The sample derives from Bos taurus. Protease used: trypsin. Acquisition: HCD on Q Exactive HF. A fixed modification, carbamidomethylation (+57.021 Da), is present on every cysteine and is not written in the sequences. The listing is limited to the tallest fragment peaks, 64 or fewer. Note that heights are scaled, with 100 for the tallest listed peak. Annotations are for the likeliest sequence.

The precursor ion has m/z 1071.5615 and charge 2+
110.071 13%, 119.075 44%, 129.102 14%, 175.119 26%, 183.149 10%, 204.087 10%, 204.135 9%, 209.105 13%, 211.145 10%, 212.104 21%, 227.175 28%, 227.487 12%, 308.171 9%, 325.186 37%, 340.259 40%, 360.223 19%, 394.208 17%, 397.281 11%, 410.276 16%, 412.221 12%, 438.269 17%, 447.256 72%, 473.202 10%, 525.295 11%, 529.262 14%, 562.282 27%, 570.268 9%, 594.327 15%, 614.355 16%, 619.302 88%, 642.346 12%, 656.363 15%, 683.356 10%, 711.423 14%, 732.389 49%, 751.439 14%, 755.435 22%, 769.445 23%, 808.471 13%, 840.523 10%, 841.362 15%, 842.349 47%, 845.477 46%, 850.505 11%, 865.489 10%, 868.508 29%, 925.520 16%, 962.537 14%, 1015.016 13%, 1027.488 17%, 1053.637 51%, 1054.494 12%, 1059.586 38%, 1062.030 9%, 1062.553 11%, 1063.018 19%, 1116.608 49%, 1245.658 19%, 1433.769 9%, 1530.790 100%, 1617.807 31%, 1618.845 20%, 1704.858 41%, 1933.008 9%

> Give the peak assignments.
175.119 y1 +R
614.355 y6
711.423 y7 +P
808.471 y8 +P
865.489 y9 +G
962.537 y10 +P
1059.586 y11 +P
1116.608 y12 +G
1245.658 y13 +E
1530.790 y16 +PST
1617.807 y17 +S
1704.858 y18 +S
1015.016 y21++ +PNL
211.145 b2 +LP
325.186 b3 +N
438.269 b4 +L
525.295 b5 +S
594.327 b6-H2O
183.149 a2
410.276 a4
1062.553 prec-H2O++
412.221 internal PNLS

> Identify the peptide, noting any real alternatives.
LPNLSSPSTEGPPGPPPGTALR
Confidence: very strong

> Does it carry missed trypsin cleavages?
No.